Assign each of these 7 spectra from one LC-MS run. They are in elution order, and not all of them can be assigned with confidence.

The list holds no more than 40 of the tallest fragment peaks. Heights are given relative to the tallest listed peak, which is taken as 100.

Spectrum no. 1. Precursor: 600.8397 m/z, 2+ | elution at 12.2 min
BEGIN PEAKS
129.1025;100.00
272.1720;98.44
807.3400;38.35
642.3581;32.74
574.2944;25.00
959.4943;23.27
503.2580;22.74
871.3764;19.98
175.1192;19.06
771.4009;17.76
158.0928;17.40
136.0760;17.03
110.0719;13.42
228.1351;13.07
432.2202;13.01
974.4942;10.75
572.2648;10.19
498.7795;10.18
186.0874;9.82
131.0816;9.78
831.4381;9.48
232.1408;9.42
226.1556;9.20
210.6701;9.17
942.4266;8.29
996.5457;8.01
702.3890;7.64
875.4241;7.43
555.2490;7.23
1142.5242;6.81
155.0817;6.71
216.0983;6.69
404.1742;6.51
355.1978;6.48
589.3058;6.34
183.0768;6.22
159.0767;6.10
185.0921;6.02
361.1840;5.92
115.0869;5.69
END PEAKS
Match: LKQELQAAGSR [0.85]; something else [0.15]
Theoretical neutral mass: 1199.6622 Da
Bonds covered: 5 of 10
Protein match: KN motif and ankyrin repeat domain-containing protein 1 (KANK1, Q14678)
Protein's organism: Homo sapiens
Measured neutral mass: 1199.665 Da
Identified fragments: y1-NH3 158.0928, y1 175.1192, y6 589.3058, y7 702.3890, y8 831.4381, y9 959.4943

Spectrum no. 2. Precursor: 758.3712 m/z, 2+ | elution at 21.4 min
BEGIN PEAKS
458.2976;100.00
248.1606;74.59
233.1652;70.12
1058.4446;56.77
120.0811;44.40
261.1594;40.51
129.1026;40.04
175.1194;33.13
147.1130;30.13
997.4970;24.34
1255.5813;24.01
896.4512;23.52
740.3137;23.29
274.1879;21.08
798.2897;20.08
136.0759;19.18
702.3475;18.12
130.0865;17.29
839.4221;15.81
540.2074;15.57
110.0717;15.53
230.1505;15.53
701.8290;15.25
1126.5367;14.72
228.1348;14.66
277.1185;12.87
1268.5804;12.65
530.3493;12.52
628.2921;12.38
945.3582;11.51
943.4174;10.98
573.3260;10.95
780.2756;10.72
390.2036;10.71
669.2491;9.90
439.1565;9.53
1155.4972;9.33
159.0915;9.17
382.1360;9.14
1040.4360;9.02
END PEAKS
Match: LFEETGHEDPITK [0.99]
Theoretical neutral mass: 1514.7253 Da
Bonds covered: 11 of 12
Protein match: Prolyl endopeptidase-like (PREPL, Q4J6C6)
Protein's organism: Homo sapiens
Measured neutral mass: 1514.728 Da
Identified fragments: imm H 110.0717, imm F 120.0811, y1-H2O 129.1026, y1-NH3 130.0865, y1 147.1130, y2-H2O 230.1505, a2 233.1652, y2 248.1606, b2 261.1594, int FE 277.1185, int HED 382.1360, b3 390.2036, int GHED 439.1565, y4 458.2976, y5 573.3260, y11++ 628.2921, y12++ 701.8290, y7 839.4221, y8 896.4512, b8 943.4174, y9 997.4970, b9-H2O 1040.4360, b9 1058.4446, y10 1126.5367, b10 1155.4972, y11 1255.5813, b11 1268.5804

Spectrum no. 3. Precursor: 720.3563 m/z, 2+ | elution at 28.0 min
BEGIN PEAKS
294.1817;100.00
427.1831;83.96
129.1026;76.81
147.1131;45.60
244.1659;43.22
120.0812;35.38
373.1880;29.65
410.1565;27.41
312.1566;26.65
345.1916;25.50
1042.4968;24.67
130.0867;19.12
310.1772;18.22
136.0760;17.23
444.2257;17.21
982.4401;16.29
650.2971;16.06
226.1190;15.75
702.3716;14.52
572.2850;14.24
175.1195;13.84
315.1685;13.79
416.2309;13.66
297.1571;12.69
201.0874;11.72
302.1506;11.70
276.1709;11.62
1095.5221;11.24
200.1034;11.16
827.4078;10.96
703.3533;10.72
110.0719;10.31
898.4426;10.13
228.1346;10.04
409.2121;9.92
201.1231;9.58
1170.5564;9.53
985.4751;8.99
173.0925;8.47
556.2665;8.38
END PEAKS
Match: TDKLDEALEDYK [0.90]
Theoretical neutral mass: 1438.6828 Da
Bonds covered: 4 of 11
Protein match: Tetratricopeptide repeat protein 1 (TTC1, Q99614)
Protein's organism: Homo sapiens
Measured neutral mass: 1438.698 Da
Identified fragments: y1-H2O 129.1026, y1-NH3 130.0867, imm Y 136.0760, y1 147.1131, y2 310.1772, b5-NH3 556.2665, y5-NH3 650.2971, y8 982.4401, y9 1095.5221

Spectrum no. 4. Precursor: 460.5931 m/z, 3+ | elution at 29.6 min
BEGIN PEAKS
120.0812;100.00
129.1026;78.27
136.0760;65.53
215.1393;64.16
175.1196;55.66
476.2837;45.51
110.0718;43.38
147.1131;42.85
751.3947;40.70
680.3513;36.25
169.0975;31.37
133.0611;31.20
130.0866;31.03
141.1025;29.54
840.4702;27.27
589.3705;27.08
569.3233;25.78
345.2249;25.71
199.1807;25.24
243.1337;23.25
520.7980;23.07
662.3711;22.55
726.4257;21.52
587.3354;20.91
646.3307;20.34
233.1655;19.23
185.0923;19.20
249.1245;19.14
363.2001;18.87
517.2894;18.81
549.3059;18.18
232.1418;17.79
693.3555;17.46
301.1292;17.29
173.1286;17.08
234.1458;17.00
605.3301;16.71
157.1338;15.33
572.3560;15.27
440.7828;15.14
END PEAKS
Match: IEPSINHILSTR [0.99]
Theoretical neutral mass: 1378.7569 Da
Bonds covered: 8 of 11
Protein match: Mitotic checkpoint serine/threonine-protein kinase BUB1 beta (BUB1B, O60566)
Protein's organism: Homo sapiens
Measured neutral mass: 1378.757 Da
Identified fragments: imm H 110.0718, y1 175.1196, a2 215.1393, b2 243.1337, y3 363.2001, y4 476.2837, y9++ 520.7980, y10++ 569.3233, y5 589.3705, y6 726.4257, y7 840.4702

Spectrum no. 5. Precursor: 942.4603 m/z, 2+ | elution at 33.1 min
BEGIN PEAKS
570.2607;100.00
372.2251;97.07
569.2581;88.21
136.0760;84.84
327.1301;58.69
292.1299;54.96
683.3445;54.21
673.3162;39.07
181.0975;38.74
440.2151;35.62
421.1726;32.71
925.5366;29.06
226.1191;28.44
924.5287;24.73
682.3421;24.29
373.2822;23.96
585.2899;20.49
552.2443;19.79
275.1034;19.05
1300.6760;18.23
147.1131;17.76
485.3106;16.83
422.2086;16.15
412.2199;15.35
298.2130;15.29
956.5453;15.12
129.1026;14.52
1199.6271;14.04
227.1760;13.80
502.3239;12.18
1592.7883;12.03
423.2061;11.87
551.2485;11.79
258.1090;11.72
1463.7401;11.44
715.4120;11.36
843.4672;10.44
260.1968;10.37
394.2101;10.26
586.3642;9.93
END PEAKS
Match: YQEYTNELQETLPQK [0.99]
Theoretical neutral mass: 1882.8949 Da
Bonds covered: 10 of 14
Protein match: Serine/threonine-protein kinase TBK1 (TBK1, Q9UHD2)
Protein's organism: Homo sapiens
Measured neutral mass: 1882.906 Da
Identified fragments: y1-H2O 129.1026, imm Y 136.0760, y1 147.1131, b2-NH3 275.1034, b2 292.1299, y3 372.2251, b3 421.1726, y4 485.3106, y5 586.3642, y7 843.4672, y8 956.5453, y10 1199.6271, y11 1300.6760, y12 1463.7401, y13 1592.7883

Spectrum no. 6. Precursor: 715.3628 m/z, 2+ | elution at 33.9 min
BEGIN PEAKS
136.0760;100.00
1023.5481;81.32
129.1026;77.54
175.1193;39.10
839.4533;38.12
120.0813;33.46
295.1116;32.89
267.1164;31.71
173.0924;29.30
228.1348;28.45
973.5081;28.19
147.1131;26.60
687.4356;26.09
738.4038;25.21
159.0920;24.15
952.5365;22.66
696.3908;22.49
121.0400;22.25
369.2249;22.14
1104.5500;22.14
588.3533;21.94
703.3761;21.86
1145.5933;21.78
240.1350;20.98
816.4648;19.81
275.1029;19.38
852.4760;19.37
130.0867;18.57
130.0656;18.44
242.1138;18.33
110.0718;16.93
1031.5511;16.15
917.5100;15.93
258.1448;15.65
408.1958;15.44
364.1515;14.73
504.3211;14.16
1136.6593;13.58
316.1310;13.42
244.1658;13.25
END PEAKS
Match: TGTFPETPMVPPR [0.90]
Theoretical neutral mass: 1428.7071 Da
Bonds covered: 4 of 12
Protein match: 1-acyl-sn-glycerol-3-phosphate acyltransferase delta (AGPAT4, Q9NRZ5)
Protein's organism: Homo sapiens
Measured neutral mass: 1428.711 Da
Identified fragments: imm F 120.0813, y1 175.1193, b3-H2O 242.1138, y3 369.2249, y6 696.3908, y9 1023.5481

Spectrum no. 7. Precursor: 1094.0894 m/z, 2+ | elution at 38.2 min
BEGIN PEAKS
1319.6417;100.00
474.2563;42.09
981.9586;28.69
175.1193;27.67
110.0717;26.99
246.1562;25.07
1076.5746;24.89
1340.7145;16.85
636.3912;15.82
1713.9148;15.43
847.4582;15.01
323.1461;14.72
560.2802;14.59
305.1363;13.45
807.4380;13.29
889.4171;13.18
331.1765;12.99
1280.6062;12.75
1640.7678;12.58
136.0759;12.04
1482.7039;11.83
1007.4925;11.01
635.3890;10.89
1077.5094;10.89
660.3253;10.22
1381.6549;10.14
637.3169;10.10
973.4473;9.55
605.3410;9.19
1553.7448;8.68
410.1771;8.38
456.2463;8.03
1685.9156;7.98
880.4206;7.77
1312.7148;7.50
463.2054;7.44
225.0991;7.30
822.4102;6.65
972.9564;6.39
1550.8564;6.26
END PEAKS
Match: RISQIQQLNQMPLYPTEK [0.60]; something else [0.40]
Measured neutral mass: 2186.164 Da
Identified fragments: imm Y 136.0759, y4-H2O 456.2463, y4 474.2563, b10++ 605.3410, y5 637.3169, y7 847.4582, a11 1312.7148, b11 1340.7145, b13 1550.8564, a14 1685.9156, b14 1713.9148

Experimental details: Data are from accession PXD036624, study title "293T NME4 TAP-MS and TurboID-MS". Sample source (organism): Homo sapiens. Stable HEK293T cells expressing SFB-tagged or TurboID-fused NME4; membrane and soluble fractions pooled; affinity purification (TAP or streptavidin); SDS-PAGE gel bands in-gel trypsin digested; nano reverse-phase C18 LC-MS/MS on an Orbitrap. Recorded for this sample: strain: HEK293T; material: cells; treatment: bait: NME4. The peptides result from digestion with trypsin. The fragmentation method was HCD, and the measurements were made on Q Exactive HF.